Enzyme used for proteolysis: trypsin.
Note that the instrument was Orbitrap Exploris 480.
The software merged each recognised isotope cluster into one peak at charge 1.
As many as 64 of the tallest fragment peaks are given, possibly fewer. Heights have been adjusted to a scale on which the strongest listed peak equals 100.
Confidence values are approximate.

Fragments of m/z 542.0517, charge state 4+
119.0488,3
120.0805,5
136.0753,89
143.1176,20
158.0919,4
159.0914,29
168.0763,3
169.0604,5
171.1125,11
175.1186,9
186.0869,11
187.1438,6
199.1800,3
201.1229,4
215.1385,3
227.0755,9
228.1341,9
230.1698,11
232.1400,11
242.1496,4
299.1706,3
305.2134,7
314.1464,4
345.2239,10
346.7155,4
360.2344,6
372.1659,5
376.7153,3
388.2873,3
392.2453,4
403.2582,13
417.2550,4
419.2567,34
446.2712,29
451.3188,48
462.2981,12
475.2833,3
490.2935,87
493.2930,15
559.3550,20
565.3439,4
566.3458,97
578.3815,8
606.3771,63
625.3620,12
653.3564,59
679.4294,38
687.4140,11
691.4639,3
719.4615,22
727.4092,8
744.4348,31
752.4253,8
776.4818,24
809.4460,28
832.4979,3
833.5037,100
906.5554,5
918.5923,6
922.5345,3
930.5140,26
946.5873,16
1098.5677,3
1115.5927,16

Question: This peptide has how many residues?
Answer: Its length is 17 residues.

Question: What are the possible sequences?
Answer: (tmtpro)-NAYVGLQGQWGQLTLGR (99%)

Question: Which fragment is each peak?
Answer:
136.0753  immonium Y
490.2935  b2
653.3564  b3
419.2567  b1
744.4348  y7
446.2712  y4
159.0914  immonium W
809.4460  b5
930.5140  y8
143.1176  int GL-CO
559.3550  y5
1115.5927  y10
462.2981  a2
625.3620  a3
186.0869  int QG
171.1125  int GL
687.4140  y6
232.1400  y2
345.2239  y3
175.1186  y1
727.4092  y7-NH3
752.4253  b4
305.2134  whole tag
187.1438  int LT-CO
372.1659  int GQW
242.1496  int LQ
314.1464  int QGQ
158.0919  y1-NH3
1098.5677  y10-NH3
215.1385  int LT
922.5345  b6
299.1706  int GLQ

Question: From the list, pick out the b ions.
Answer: b1, b2, b3, b4, b5 and b6.